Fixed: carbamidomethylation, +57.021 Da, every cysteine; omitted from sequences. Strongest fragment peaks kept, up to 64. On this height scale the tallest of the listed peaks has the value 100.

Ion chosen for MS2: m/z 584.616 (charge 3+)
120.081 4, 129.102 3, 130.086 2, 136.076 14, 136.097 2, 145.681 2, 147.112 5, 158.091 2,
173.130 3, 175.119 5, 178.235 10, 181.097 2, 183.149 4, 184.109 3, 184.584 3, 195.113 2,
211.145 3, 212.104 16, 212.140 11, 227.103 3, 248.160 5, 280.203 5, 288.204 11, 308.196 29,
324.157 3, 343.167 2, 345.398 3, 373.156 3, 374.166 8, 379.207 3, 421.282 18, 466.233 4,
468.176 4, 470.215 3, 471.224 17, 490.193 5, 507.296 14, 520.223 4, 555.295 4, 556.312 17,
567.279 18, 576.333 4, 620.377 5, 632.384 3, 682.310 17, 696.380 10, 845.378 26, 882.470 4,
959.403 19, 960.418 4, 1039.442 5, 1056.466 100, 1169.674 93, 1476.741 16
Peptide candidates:
#1 SGMPPIIPNYDTSMTK, 0.99
Molecular formula: C76H122N18O25S2; Calculated mass: 1750.8270 Da; Backbone bonds with an ion: 12 of 15; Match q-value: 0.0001; Organism: Trichoplusia ni; Neutral mass: 1750.826 Da; Residues whose order the peaks leave open: S1-M3
Interpreted peaks:
y1-18: 129.10
y1-17: 130.09
imm Y: 136.08
y1: 147.11
y3-18^2+: 181.10
int PI-28: 183.15
int PN-28: 184.11
int PP: 195.11
int PI: 211.15
int PN: 212.10
y2: 248.16
int PPI: 308.20
b4: 373.16
y3: 379.21
int PPII: 421.28
y4: 466.23
b5: 470.22
int PNYD: 490.19
y9-17^2+: 520.22
y5: 567.28
y6: 682.31
b7: 696.38
y7: 845.38
y8: 959.40
y9-17: 1039.44
y9: 1056.47
y13: 1476.74

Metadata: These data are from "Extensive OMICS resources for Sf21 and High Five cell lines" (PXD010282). The study's record names Spodoptera frugiperda and Trichoplusia ni. Experimental condition: strain: High Five; material: cells; extract: tryptic peptides, high pH reversed-phase prefractionated; method: MaxQuant Andromeda peak list, HCD FTMS. Protease used: trypsin. Note that fragments of known charge are reported as if singly charged.